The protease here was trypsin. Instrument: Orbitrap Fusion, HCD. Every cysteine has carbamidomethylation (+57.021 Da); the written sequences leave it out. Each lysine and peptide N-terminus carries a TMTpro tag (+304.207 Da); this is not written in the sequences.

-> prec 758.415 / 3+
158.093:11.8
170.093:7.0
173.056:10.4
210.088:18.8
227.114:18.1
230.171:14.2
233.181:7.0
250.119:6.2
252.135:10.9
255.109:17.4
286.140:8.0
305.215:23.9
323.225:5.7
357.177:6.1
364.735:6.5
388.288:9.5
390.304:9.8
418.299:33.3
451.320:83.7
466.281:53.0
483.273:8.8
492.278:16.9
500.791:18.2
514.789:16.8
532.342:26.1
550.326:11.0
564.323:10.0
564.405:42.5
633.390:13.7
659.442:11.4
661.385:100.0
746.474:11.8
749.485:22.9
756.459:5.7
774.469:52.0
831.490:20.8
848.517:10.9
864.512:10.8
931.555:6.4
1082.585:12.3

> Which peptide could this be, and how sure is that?
LNEIGM[Oxidation]NVSMDGQLK
Assignment confidence: high
Close rivals: none

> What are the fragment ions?
ion	m/z
b3	661.385
y1	451.320
b4	774.469
y2	564.405
b1	418.299
b2	532.342
whole tag	305.215
y4	749.485
b5	831.490
a3	633.390
y7	1082.585
a4	746.474
y5	864.512
internal DG	173.056
a1	390.304
internal NEI	357.177
b4-H2O	756.459

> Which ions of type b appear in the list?
b1, b2, b3, b4 and b5.

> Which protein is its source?
Microtubule-associated protein (Map4, A0A8I5ZRQ1), residues 52 to 66.